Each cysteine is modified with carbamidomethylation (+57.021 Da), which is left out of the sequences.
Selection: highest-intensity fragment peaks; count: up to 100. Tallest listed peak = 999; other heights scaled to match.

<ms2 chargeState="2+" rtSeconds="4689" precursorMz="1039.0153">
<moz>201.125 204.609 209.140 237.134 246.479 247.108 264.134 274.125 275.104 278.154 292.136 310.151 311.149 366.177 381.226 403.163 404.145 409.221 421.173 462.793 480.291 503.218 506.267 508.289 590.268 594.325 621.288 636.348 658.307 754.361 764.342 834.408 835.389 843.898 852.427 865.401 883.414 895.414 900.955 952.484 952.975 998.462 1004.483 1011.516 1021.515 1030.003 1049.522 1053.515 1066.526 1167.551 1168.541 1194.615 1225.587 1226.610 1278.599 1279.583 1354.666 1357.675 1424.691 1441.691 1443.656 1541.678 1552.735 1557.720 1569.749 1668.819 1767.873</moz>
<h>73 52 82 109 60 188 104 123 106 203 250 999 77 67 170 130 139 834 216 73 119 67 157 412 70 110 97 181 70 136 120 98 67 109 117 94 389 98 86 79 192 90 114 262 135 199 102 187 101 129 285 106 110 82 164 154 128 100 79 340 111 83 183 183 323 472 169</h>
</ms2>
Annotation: 278.154 (y2 +MK), 506.267 (y4 +DI), 621.288 (y5 +D), 1011.516 (y8 +KYV), 1354.666 (y11 +EVD), 1441.691 (y12 +S), 1569.749 (y13 +Q), 1668.819 (y14 +V), 1767.873 (y15 +V), 952.975 (y16^2 +H), 310.151 (b3 +ATH), 409.221 (b4 +V), 508.289 (b5 +V), 636.348 (b6 +Q), 852.427 (b8 +SE), 1066.526 (b10 +VD), 1194.615 (b11 +K), 1357.675 (b12 +Y), 843.898 (b15^2 +VDD), 1552.735 (y13-NH3), 834.408 (b8-H2O), 835.389 (b8-NH3), 381.226 (a4), 480.291 (a5), 1030.003 (precursor-H2O^2), 209.140 (internal HV-CO), 237.134 (internal HV)
Plausible peptides:
  ATHVVQSEVDKYVDDIMK (secure)
Calculated mass: 2076.0198 Da
Error: -1.8 ppm
Matched intensity: 56%
Bonds covered: 14 of 17
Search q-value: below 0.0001
Source protein: ELMO domain-containing protein 2 (ELMOD2, Q8IZ81)
Residues: 62-79
Taxon: Homo sapiens
Order not fixed by the main ion series: A1-T2, V9-D10, M17-K18

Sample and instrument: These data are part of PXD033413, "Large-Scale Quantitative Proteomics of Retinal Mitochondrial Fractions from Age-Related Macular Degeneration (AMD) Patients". This one is from Homo sapiens. Sample details: material: retinal pigment epithelium, organelle-enriched fraction; clinical group: early AMD (Minnesota Grading System stage 2). Proteins were proteolysed with trypsin. For these measurements the instrument was Orbitrap Fusion Lumos.